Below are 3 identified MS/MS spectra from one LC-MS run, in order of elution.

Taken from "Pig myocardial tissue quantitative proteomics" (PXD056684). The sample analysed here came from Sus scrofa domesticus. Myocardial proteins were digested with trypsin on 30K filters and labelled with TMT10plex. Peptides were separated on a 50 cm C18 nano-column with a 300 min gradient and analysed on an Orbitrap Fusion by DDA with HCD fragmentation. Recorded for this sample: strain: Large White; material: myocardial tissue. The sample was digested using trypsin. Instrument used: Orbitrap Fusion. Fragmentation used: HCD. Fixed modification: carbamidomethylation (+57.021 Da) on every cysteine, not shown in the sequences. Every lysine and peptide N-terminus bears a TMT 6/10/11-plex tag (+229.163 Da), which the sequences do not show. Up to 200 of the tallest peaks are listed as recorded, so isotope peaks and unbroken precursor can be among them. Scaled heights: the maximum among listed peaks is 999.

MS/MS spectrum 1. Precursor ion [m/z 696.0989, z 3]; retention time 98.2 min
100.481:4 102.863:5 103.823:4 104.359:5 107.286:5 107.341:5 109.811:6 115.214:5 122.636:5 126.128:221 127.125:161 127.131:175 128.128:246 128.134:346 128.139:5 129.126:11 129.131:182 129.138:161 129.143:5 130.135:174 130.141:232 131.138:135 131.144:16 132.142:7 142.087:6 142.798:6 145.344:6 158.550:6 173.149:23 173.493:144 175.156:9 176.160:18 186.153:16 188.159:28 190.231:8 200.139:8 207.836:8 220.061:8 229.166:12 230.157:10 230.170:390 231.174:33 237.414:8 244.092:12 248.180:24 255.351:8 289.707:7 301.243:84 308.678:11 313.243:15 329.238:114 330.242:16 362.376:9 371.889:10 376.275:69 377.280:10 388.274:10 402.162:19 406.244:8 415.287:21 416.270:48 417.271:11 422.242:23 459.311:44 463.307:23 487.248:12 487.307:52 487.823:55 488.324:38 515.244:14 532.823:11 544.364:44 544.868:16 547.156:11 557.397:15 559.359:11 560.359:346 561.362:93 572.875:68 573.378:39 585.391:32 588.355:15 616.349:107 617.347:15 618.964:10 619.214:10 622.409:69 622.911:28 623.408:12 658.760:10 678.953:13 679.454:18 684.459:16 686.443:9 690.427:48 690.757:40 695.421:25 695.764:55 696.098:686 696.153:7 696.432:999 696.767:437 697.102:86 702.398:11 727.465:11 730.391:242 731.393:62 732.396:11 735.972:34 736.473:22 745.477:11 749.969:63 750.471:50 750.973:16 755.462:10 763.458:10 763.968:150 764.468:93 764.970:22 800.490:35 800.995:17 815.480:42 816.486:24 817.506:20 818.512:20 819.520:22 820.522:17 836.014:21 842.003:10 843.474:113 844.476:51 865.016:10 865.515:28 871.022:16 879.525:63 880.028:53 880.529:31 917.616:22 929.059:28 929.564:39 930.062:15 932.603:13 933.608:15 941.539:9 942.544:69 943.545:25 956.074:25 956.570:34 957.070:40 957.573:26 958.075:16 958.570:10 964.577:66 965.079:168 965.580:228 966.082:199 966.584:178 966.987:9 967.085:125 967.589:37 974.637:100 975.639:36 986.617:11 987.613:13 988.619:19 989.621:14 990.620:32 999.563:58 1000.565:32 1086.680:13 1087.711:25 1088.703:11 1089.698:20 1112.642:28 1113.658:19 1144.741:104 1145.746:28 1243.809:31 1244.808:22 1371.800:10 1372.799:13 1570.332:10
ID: VSAENIVGIGKPSK
Posterior probability: 0.99
Mods: only the fixed ones
Formula: C85[13C]12H167N20[15N]3O26
Mass error: -0.8 ppm
Bonds covered: 13 of 13
Precursor neutral mass: 2085.275 Da
Annotation:
376.275	y_1
463.307	y_2
560.359	y_3
917.616	y_4
459.311	y_4++
974.637	y_5
487.823	y_5++
544.364	y_6++
1144.741	y_7
572.875	y_7++
1243.809	y_8
622.409	y_8++
678.953	y_9++
735.972	y_10++
800.490	y_11++
836.014	y_12++
879.525	y_13++
329.238	b_1
416.270	b_2
487.307	b_3
616.349	b_4
730.391	b_5
843.474	b_6
942.544	b_7
999.563	b_8
1112.642	b_9
763.968	b_11++
727.465	y_10-NH3++
871.022	y_13-NH3++
301.243	a_1
388.274	a_2
588.355	a_4
702.398	a_5
815.480	a_6
690.427	p-NH3+++
696.098	p+++
244.092	int. EN
402.162	int. SAEN
415.287	int. GK
585.391	int. GIGK
230.170	tag ion
126.128	reporter
127.125	reporter
127.131	reporter
128.128	reporter
128.134	reporter
128.139	reporter
129.126	reporter
129.131	reporter
129.138	reporter
129.143	reporter
130.135	reporter
130.141	reporter
131.138	reporter
131.144	reporter
132.142	reporter M+1
231.174	tag ion M+1
330.242	b_1 M+1
377.280	y_1 M+1
417.271	b_2 M+1
488.324	y_5++ M+1
544.868	y_6++ M+1
561.362	y_3 M+1
573.378	y_7++ M+1
617.347	b_4 M+1
622.911	y_8++ M+1
623.408	y_8++ M+2
679.454	y_9++ M+1
690.757	p-NH3+++ M+1
696.432	p+++ M+1
696.767	p+++ M+2
697.102	p+++ M+3
731.393	b_5 M+1
732.396	b_5 M+2
736.473	y_10++ M+1
764.468	b_11++ M+1
764.970	b_11++ M+2
800.995	y_11++ M+1
816.486	a_6 M+1
844.476	b_6 M+1
880.028	y_13++ M+1
880.529	y_13++ M+2
943.545	b_7 M+1
975.639	y_5 M+1
1000.565	b_8 M+1
1145.746	y_7 M+1
1244.808	y_8 M+1

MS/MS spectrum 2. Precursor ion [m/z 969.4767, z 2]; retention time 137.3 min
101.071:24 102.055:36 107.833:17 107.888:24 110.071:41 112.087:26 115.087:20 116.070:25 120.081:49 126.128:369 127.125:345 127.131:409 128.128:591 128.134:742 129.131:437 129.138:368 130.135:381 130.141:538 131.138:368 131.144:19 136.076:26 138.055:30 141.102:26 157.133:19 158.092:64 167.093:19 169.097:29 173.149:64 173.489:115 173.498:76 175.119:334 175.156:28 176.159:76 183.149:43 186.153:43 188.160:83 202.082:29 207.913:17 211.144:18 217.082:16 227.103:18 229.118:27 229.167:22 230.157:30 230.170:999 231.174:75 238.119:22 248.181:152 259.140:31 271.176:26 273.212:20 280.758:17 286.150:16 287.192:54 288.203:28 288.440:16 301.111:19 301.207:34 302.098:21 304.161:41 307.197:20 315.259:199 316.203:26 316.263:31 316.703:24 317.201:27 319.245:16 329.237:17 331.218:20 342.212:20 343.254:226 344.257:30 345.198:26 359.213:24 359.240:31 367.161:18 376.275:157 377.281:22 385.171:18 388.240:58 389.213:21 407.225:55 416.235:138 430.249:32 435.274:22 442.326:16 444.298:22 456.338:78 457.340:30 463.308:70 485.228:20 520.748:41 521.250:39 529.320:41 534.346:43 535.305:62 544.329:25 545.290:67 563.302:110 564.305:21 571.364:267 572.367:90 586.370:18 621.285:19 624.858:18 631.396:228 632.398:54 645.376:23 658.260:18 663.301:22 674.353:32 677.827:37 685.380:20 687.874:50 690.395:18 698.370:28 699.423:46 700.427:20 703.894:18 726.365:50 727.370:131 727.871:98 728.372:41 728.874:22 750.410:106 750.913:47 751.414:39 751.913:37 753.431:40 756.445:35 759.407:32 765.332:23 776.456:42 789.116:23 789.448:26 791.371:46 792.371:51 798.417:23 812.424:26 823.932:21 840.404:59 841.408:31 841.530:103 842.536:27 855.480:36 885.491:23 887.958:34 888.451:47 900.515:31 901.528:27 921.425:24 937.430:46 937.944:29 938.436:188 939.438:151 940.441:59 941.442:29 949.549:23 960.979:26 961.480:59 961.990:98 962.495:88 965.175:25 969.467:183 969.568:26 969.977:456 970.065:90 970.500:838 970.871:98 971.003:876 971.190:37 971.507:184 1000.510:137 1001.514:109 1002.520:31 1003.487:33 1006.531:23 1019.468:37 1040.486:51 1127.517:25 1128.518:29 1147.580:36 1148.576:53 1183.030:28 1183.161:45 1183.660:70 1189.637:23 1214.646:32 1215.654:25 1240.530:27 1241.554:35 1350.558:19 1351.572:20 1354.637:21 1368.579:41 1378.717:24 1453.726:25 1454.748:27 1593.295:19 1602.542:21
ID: ILDQGEDFPASEMTR
Posterior probability: 0.99
Mods: only the fixed ones
Formula: C80[13C]4H133N20[15N]O29S
Mass error: -0.8 ppm
Bonds covered: 9 of 14
From protein: Endoplasmic reticulum resident protein 29 (ERP29, F1RJM2)
Precursor neutral mass: 1936.939 Da
Annotation:
175.119	y_1
791.371	y_7
938.436	y_8
343.254	b_1
456.338	b_2
571.364	b_3
699.423	b_4
756.445	b_5
885.491	b_6
1000.510	b_7
1147.580	b_8
158.092	y_1-NH3
259.140	y_2-NH3
1350.558	y_12-NH3
315.259	a_1
301.111	int. DQG
302.098	int. GED
385.171	int. PASE
101.071	Q immonium
102.055	E immonium
112.087	R-NH3 immonium
120.081	F immonium
230.170	tag ion
126.128	reporter
127.125	reporter
127.131	reporter
128.128	reporter
128.134	reporter
129.131	reporter
129.138	reporter
130.135	reporter
130.141	reporter
131.138	reporter
131.144	reporter
231.174	tag ion M+1
316.263	a_1 M+1
344.257	b_1 M+1
457.340	b_2 M+1
572.367	b_3 M+1
700.427	b_4 M+1
939.438	y_8 M+1
940.441	y_8 M+2
941.442	y_8 M+3
1001.514	b_7 M+1
1002.520	b_7 M+2
1351.572	y_12-NH3 M+1

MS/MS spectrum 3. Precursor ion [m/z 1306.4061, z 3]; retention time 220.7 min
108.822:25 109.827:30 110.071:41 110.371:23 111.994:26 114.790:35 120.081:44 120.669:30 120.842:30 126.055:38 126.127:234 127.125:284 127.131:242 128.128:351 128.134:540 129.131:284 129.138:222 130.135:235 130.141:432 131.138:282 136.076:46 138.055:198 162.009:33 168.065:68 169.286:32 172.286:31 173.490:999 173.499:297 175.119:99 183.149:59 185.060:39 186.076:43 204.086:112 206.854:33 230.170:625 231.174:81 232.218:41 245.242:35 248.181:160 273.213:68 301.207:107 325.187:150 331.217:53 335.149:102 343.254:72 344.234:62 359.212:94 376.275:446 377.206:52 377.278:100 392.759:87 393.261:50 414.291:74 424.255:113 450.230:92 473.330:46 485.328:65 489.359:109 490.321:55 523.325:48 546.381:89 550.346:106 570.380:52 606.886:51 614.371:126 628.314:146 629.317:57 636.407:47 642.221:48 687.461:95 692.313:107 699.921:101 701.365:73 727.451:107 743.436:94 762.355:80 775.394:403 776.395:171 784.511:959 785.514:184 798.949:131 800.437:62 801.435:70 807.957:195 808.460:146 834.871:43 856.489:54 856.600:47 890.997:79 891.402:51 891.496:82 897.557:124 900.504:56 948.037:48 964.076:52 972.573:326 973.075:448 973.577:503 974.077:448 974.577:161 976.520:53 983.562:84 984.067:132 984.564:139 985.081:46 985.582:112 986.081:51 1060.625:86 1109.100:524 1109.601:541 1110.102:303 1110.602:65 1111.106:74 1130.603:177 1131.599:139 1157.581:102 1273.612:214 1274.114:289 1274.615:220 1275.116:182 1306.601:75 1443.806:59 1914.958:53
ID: VKAVNEIGESEPSLPLNVVIQDDEVPPTIK
Posterior probability: 0.90
Mods: only the fixed ones
Formula: C167[13C]12H297N38[15N]3O55
Mass error: -1.3 ppm
Bonds covered: 11 of 29
Precursor neutral mass: 3916.196 Da
Annotation:
376.275	y_1
489.359	y_2
687.461	y_4
344.234	y_4++
784.511	y_5
392.759	y_5++
856.600	b_4
550.346	b_6++
606.886	b_7++
699.921	b_9++
743.436	b_10++
807.957	b_11++
856.489	b_12++
798.949	b_11-H2O++
890.997	b_13-H2O++
948.037	b_14-NH3++
325.187	int. PLN
424.255	int. PLNV
523.325	int. PLNVV
636.407	int. PLNVVI
230.170	tag ion
126.127	reporter
127.125	reporter
127.131	reporter
128.128	reporter
128.134	reporter
129.131	reporter
129.138	reporter
130.135	reporter
130.141	reporter
131.138	reporter
231.174	tag ion M+1
377.278	y_1 M+1
393.261	y_5++ M+1
785.514	y_5 M+1
808.460	b_11++ M+1
891.496	b_13-H2O++ M+1